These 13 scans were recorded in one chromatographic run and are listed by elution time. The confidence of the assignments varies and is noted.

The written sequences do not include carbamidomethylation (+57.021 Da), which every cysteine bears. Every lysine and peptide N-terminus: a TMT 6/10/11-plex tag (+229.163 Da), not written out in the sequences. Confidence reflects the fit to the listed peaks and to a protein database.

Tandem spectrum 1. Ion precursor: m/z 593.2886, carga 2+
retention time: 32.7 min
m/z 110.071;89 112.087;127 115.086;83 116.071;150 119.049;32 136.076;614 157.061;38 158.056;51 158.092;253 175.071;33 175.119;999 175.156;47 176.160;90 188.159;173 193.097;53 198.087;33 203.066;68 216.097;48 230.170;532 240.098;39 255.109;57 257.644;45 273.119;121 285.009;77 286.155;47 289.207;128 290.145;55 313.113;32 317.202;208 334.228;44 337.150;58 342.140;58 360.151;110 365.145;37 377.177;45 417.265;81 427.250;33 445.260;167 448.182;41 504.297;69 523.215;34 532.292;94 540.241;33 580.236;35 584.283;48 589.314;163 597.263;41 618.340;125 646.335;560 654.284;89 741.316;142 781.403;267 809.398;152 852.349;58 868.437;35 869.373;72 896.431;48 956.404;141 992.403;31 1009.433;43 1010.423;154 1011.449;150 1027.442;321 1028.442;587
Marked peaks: 175.119 y1 | 290.145 y2 | 377.177 y3 | 540.241 y4 | 597.263 y5 | 654.284 y6 | 741.316 y7 | 869.373 y8 | 317.202 b1 | 445.260 b2 | 532.292 b3 | 589.314 b4 | 646.335 b5 | 809.398 b6 | 896.431 b7 | 1011.449 b8 | 158.092 y1-NH3 | 273.119 y2-NH3 | 360.151 y3-NH3 | 523.215 y4-NH3 | 580.236 y5-NH3 | 852.349 y8-NH3 | 427.250 b2-H2O | 289.207 a1 | 417.265 a2 | 504.297 a3 | 618.340 a5 | 781.403 a6 | 868.437 a7 | 584.283 parent-H2O²⁺ | 175.071 internal-SD-CO | 198.087 internal-QS-H2O | 203.066 internal-SD | 216.097 internal-QS | 365.145 internal-SGGY | 112.087 imm(R-NH3) | 136.076 imm(Y) | 230.170 cleaved tag
Top hit: SQSGGYSDR 0.99

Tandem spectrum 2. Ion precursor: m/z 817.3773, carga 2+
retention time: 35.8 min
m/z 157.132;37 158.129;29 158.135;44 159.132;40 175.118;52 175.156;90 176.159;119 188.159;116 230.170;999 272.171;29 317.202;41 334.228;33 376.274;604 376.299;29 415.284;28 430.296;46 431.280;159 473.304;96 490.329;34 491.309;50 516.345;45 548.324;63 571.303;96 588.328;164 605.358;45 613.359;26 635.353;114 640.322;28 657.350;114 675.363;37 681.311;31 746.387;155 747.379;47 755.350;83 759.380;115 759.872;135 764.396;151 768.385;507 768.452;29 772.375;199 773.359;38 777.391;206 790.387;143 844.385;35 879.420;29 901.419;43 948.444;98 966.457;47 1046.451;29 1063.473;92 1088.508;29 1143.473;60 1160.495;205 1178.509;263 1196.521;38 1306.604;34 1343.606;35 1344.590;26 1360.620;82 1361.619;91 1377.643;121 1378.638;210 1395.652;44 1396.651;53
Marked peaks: 376.274 y1 | 491.309 y2 | 548.324 y3 | 635.353 y4 | 764.396 y5 | 879.420 y6 | 317.202 b1 | 473.304 b2 | 588.328 b3 | 746.387 y5-H2O | 747.379 y5-NH3 | 948.444 y7-H3PO4 | 1063.473 y8-H3PO4 | 571.303 b3-NH3 | 657.350 b4-H3PO4 | 772.375 b5-H3PO4 | 901.419 b6-H3PO4 | 1160.495 b9-H3PO4 | 768.385 parent-H3PO4²⁺ | 230.170 cleaved tag
Top hit: SRDS[Phospho]DESGDK 0.90; alternatively SRDSDES[Phospho]GDK 0.10

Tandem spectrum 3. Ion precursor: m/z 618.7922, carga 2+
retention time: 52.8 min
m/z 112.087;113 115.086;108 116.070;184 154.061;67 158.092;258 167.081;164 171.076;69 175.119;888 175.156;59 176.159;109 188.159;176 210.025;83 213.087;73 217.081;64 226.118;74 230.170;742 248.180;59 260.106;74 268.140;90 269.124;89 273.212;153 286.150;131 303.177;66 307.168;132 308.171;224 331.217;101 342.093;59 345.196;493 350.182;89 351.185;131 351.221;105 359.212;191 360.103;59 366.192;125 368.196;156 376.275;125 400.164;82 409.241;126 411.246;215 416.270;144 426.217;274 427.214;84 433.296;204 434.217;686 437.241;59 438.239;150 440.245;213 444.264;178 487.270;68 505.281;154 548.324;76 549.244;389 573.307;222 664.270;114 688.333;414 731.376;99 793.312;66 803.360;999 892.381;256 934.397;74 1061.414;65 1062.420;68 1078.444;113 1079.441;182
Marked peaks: 175.119 y1 | 303.177 y2 | 434.217 y3 | 549.244 y4 | 664.270 y5 | 793.312 y6 | 892.381 y7 | 345.196 b1 | 444.264 b2 | 573.307 b3 | 688.333 b4 | 803.360 b5 | 934.397 b6 | 158.092 y1-NH3 | 286.150 y2-NH3 | 416.270 a2 | 260.106 internal-MQ | 342.093 internal-EDD-H2O | 360.103 internal-EDD | 112.087 imm(R-NH3) | 230.170 cleaved tag
Top hit: DVEDDMQR 0.99

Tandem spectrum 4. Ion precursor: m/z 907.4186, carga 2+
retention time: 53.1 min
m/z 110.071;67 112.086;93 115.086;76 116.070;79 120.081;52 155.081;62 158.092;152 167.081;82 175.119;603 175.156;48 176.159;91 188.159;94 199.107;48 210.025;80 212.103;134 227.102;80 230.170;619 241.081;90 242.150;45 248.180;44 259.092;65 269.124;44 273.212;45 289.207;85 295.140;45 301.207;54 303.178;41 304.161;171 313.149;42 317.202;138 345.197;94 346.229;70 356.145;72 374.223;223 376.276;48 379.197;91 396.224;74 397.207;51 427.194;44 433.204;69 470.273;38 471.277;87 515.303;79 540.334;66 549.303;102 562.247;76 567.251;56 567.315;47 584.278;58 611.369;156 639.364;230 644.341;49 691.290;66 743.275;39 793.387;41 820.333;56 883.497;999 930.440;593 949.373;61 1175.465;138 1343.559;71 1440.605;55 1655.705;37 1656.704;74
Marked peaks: 175.119 y1 | 304.161 y2 | 433.204 y3 | 562.247 y4 | 691.290 y5 | 820.333 y6 | 949.373 y7 | 1175.465 y9 | 1343.559 y11 | 1440.605 y12 | 317.202 b1 | 374.223 b2 | 471.277 b3 | 639.364 b5 | 158.092 y1-NH3 | 289.207 a1 | 346.229 a2 | 611.369 a5 | 356.145 internal-PEE | 743.275 internal-PEEEEE | 112.086 imm(R-NH3) | 230.170 cleaved tag
Top hit: SGPPAPEEEEEEER 0.99

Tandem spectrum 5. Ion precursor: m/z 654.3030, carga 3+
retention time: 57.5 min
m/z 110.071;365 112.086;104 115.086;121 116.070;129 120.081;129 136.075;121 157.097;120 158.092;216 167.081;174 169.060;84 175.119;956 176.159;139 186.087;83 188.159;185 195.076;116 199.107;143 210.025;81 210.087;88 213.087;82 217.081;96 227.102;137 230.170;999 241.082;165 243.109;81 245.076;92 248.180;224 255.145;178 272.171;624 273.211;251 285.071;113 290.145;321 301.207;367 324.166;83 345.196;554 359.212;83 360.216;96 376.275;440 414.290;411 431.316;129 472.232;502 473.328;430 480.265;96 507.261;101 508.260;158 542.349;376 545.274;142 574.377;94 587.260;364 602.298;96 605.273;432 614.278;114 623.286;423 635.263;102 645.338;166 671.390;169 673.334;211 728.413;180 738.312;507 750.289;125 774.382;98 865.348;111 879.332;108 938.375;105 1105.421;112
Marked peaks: 175.119 y1 | 290.145 y2 | 635.263 y5 | 750.289 y6 | 879.332 y7 | 1105.421 y9 | 301.207 b1 | 414.290 b2 | 542.349 b3 | 671.390 b4 | 728.413 b5 | 158.092 y1-NH3 | 273.211 a1 | 112.086 imm(R-NH3) | 230.170 cleaved tag
Top hit: ALQEGQPEEDETDDR 0.99

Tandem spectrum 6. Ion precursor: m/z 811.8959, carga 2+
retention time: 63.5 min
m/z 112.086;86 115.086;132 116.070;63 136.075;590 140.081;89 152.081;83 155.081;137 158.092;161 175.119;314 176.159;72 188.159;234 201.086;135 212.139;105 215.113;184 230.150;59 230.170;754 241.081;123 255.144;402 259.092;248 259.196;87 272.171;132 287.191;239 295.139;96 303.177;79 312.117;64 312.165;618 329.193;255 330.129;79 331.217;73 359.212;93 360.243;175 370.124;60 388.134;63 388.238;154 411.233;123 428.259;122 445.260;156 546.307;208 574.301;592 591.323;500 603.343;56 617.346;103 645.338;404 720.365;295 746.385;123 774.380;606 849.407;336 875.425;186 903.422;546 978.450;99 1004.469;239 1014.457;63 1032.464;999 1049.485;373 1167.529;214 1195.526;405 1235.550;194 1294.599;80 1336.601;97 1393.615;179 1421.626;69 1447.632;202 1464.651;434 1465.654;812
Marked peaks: 175.119 y1 | 272.171 y2 | 329.193 y3 | 428.259 y4 | 591.323 y5 | 720.365 y6 | 849.407 y7 | 978.450 y8 | 1049.485 y9 | 1235.550 y11 | 1336.601 y12 | 287.191 b1 | 388.238 b2 | 445.260 b3 | 574.301 b4 | 645.338 b5 | 774.380 b6 | 903.422 b7 | 1032.464 b8 | 1195.526 b9 | 1294.599 b10 | 158.092 y1-NH3 | 255.144 y2-NH3 | 312.165 y3-NH3 | 411.233 y4-NH3 | 1014.457 b8-H2O | 259.196 a1 | 360.243 a2 | 546.307 a4 | 617.346 a5 | 746.385 a6 | 875.425 a7 | 1004.469 a8 | 1167.529 a9 | 155.081 internal-GP | 201.086 internal-EA | 241.081 internal-EE-H2O | 259.092 internal-EE | 312.117 internal-EAE-H2O | 330.129 internal-EAE | 370.124 internal-EEE-H2O | 388.134 internal-EEE | 112.086 imm(R-NH3) | 136.075 imm(Y) | 230.170 cleaved tag
Top hit: GTGEAEEEYVGPR 0.99

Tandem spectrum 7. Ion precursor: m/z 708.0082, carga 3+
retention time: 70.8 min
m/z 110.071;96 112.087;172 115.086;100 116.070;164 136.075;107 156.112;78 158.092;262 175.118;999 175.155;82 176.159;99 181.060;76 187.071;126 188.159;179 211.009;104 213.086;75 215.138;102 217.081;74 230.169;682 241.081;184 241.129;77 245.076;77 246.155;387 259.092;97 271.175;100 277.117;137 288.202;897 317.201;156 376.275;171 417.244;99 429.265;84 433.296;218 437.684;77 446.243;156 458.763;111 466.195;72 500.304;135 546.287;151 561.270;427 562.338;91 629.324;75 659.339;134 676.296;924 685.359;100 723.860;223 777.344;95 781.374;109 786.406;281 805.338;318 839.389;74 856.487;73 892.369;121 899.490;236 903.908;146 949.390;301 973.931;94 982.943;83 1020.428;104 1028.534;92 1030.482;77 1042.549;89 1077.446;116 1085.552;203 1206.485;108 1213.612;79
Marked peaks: 175.118 y1 | 288.202 y2 | 417.244 y3 | 546.287 y4 | 458.763 y7²⁺ | 659.339 y12²⁺ | 723.860 y13²⁺ | 781.374 y14²⁺ | 317.201 b1 | 446.243 b2 | 561.270 b3 | 676.296 b4 | 805.338 b5 | 892.369 b6 | 949.390 b7 | 1020.428 b8 | 1077.446 b9 | 1206.485 b10 | 158.092 y1-NH3 | 271.175 y2-NH3 | 685.359 y5-NH3 | 786.406 y6-NH3 | 899.490 y7-NH3 | 1028.534 y8-NH3 | 1085.552 y9-NH3 | 1213.612 y11-NH3 | 777.344 a5 | 187.071 internal-GE | 215.138 internal-LT | 217.081 internal-ES | 241.081 internal-EE-H2O | 245.076 internal-ED | 259.092 internal-EE | 112.087 imm(R-NH3) | 230.169 cleaved tag
Top hit: SEDDESGAGELTREELR 0.99

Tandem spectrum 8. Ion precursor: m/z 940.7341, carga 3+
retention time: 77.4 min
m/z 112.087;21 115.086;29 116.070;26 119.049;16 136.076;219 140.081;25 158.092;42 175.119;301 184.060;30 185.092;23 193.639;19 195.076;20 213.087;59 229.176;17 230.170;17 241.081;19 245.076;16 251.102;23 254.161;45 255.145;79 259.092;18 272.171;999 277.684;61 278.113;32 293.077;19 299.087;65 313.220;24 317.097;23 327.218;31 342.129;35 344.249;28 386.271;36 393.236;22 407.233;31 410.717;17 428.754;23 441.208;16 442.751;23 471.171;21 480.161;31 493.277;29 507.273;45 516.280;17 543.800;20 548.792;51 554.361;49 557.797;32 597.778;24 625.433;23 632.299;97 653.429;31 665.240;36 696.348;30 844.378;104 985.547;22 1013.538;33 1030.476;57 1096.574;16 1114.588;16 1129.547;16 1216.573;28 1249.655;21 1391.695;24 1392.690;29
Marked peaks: 175.119 y1 | 272.171 y2 | 386.271 b1 | 193.639 b1²⁺ | 158.092 y1-NH3 | 254.161 y2-H2O | 255.145 y2-NH3 | 554.361 b3-H3PO4 | 277.684 b3-H3PO4²⁺ | 653.429 b4-H3PO4 | 327.218 b4-H3PO4²⁺ | 407.233 b5-H3PO4²⁺ | 442.751 b6-H3PO4²⁺ | 1013.538 b7-H3PO4 | 507.273 b7-H3PO4²⁺ | 1114.588 b8-H3PO4 | 557.797 b8-H3PO4²⁺ | 597.778 b8-H2O²⁺ | 1391.695 b10-H3PO4 | 696.348 b10-H3PO4²⁺ | 185.092 internal-PD-CO | 213.087 internal-PD | 241.081 internal-EE-H2O | 245.076 internal-DE | 259.092 internal-EE | 278.113 internal-YN | 342.129 internal-PDE | 471.171 internal-PDEE | 112.087 imm(R-NH3) | 136.076 imm(Y) | 230.170 cleaved tag | 1392.690 b10-H3PO4 iso1
Top hit: RVS[Phospho]VCAETYNPDEEEEDTDPR 0.99

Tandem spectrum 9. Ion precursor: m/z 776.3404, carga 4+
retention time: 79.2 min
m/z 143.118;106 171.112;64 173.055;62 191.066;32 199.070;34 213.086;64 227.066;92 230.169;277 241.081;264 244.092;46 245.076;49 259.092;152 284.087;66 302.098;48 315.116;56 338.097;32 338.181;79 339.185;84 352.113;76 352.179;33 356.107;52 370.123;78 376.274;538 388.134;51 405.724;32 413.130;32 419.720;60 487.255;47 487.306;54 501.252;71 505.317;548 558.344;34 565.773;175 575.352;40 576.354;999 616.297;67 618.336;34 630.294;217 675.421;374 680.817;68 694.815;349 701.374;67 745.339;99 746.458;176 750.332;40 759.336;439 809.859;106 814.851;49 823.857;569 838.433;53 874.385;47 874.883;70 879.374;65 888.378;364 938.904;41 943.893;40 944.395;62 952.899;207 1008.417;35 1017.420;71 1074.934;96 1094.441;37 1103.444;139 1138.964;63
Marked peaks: 376.274 y1 | 505.317 y2 | 576.354 y3 | 675.421 y4 | 746.458 y5 | 701.374 b4 | 838.433 b5 | 419.720 b5²⁺ | 487.306 y2-H2O | 558.344 y3-H2O | 244.092 internal-DGA | 284.087 internal-EDG-H2O | 302.098 internal-EDG | 370.123 internal-EEE-H2O | 388.134 internal-EEE | 230.169 cleaved tag
Top hit: GREEHY[Phospho]EEEEEEEEDGAAVAEK 0.90

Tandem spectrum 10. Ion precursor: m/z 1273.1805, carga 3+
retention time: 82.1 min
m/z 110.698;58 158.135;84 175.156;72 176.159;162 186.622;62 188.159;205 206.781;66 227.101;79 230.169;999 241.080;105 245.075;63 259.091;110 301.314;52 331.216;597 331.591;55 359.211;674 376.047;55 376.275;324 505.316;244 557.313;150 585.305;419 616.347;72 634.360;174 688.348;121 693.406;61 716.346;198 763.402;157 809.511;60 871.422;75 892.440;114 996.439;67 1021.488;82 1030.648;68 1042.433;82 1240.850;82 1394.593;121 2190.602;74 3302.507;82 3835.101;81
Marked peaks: 376.275 y1 | 505.316 y2 | 634.360 y3 | 763.402 y4 | 892.440 y5 | 1021.488 y6 | 1394.593 y9 | 359.211 b1 | 585.305 b3 | 716.346 b4 | 616.347 y3-H2O | 331.216 a1 | 557.313 a3 | 688.348 a4 | 227.101 internal-PE | 241.080 internal-EE-H2O | 245.075 internal-ED | 259.091 internal-EE | 230.169 cleaved tag
Top hit: EPEMPGPREES[Phospho]EEEEDEDDEEEEEEEK 0.90

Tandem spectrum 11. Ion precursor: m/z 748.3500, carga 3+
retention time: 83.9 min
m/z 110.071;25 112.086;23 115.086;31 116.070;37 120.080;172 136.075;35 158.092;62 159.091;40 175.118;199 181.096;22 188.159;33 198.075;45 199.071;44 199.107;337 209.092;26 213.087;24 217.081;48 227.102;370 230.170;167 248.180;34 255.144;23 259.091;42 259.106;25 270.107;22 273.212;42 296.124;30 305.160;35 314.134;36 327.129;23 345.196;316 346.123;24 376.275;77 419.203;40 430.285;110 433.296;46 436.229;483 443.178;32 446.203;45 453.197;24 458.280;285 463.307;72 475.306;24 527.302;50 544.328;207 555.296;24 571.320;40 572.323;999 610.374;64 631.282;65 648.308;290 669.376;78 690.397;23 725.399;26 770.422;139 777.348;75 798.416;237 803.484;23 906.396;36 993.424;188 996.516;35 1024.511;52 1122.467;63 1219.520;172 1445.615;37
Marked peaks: 175.118 y1 | 436.229 y4 | 648.308 y6 | 777.348 y7 | 906.396 y8 | 993.424 y9 | 1122.467 y10 | 1219.520 y11 | 1445.615 y13 | 345.196 b1 | 458.280 b2 | 572.323 b3 | 669.376 b4 | 798.416 b5 | 1024.511 b7 | 158.092 y1-NH3 | 305.160 y2-NH3 | 419.203 y4-NH3 | 631.282 y6-NH3 | 555.296 b3-NH3 | 430.285 a2 | 544.328 a3 | 770.422 a5 | 996.516 a7 | 199.071 internal-ES-H2O | 199.107 internal-PE-CO | 209.092 internal-PE-H2O | 213.087 internal-PD | 217.081 internal-ES | 227.102 internal-PE | 259.091 internal-EE | 270.107 internal-PDG | 296.124 internal-PES-H2O | 314.134 internal-PES | 327.129 internal-PDGG | 346.123 internal-ESE | 443.178 internal-EPES | 453.197 internal-PEPE | 112.086 imm(R-NH3) | 120.080 imm(F) | 230.170 cleaved tag
Top hit: DLNPEPEPESEEPDGGFR 0.99

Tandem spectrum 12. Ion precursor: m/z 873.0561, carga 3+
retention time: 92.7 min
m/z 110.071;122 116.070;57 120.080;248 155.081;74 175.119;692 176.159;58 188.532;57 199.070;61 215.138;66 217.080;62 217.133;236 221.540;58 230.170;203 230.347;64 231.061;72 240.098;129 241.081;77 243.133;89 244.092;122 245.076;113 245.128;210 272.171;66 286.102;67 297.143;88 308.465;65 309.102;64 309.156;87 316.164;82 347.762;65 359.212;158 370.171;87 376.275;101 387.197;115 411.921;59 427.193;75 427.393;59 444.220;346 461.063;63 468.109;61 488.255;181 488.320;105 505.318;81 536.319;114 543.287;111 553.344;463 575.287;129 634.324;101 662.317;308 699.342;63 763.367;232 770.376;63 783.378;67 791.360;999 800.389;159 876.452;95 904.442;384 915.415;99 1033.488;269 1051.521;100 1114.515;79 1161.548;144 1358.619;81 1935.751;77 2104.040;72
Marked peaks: 175.119 y1 | 387.197 y3 | 444.220 y4 | 543.287 y5 | 359.212 b1 | 488.255 b2 | 575.287 b3 | 662.317 b4 | 791.360 b5 | 904.442 b6 | 1033.488 b7 | 1161.548 b8 | 370.171 y3-NH3 | 427.193 y4-NH3 | 699.342 y7-H3PO4 | 800.389 y8-H3PO4 | 915.415 y9-H3PO4 | 1114.515 y11-H3PO4 | 1358.619 y13-H3PO4 | 634.324 a4 | 763.367 a5 | 876.452 a6 | 155.081 internal-GP | 199.070 internal-ES-H2O | 215.138 internal-EL-CO | 217.080 internal-ES | 217.133 internal-PF-CO | 243.133 internal-EL | 244.092 internal-QD | 245.128 internal-PF | 316.164 internal-PFA | 120.080 imm(F) | 230.170 cleaved tag
Top hit: EESSELEQPFAQDTS[Phospho]SVGPDR 0.60; alternatively EESSELEQPFAQDTSS[Phospho]VGPDR 0.30; alternatively EESSELEQPFAQDT[Phospho]SSVGPDR 0.05

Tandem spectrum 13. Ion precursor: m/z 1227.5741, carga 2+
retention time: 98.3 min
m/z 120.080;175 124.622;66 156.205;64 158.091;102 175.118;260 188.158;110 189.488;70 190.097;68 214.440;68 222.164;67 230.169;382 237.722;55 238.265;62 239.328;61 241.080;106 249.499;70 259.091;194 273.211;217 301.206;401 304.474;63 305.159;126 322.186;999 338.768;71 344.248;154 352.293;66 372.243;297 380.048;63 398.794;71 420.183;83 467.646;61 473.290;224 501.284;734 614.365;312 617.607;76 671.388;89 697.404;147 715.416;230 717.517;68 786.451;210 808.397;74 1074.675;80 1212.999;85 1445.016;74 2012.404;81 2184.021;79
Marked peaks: 175.118 y1 | 322.186 y2 | 301.206 b1 | 372.243 b2 | 501.284 b3 | 614.365 b4 | 715.416 b5 | 786.451 b6 | 158.091 y1-NH3 | 305.159 y2-NH3 | 420.183 y3-NH3 | 697.404 b5-H2O | 273.211 a1 | 344.248 a2 | 473.290 a3 | 241.080 internal-EE-H2O | 259.091 internal-EE | 120.080 imm(F) | 230.169 cleaved tag
Top hit: AAELTATQVEEEEEEEDFR 0.90

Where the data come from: Taxonomy: Homo sapiens. Conditions of this sample: strain: KKU-213; material: biliary tract cancer cells; extract: whole proteome. Proteolysis: trypsin. Spectra were acquired on Q Exactive.